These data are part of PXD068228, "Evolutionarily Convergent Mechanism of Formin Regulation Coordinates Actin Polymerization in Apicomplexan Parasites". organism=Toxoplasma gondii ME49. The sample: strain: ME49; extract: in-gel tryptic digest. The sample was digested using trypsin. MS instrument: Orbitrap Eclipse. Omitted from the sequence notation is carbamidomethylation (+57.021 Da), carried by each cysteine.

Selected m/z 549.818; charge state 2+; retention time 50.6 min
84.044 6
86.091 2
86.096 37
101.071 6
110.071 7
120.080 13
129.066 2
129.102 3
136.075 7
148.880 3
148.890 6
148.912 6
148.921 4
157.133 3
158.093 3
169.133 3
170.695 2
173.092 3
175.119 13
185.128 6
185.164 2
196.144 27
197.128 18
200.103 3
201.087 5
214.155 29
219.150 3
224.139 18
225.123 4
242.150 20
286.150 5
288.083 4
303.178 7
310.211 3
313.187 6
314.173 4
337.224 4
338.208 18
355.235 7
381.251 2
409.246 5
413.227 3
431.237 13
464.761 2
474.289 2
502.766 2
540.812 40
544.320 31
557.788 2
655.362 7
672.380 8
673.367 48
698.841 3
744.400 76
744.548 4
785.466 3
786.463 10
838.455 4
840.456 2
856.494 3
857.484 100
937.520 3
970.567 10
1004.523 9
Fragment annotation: 175.119 y1 +R, 303.178 y2 +Q, 431.237 y3 +Q, 544.320 y4 +L, 673.367 y5 +E, 744.400 y6 +A, 857.484 y7 +L, 970.567 y8 +L, 242.150 b2 +QL, 355.235 b3 +L, 158.093 y1-NH3, 286.150 y2-NH3, 413.227 y3-H2O, 840.456 y7-NH3, 224.139 b2-H2O, 225.123 b2-NH3, 337.224 b3-H2O, 338.208 b3-NH3, 409.246 b4-NH3, 101.071 a1, 214.155 a2, 540.812 p-H2O++, 157.133 int LA-CO, 173.092 int AE-CO, 185.128 int LA, 201.087 int AE, 314.173 int LAE, 84.044 immonium E-H2O, 86.096 immonium L/I
Proposed sequence: QLLAELQQR, 0.99
Modified residues: none | Chemical formula: C47H83N15O15 | Theoretical neutral mass: 1097.6193 Da | Protein: Cell-cycle-control protein (Translation regulation), putative (TGME49_320430, A0A125YY09) | Protein positions: 1076-1084 | Species: Toxoplasma gondii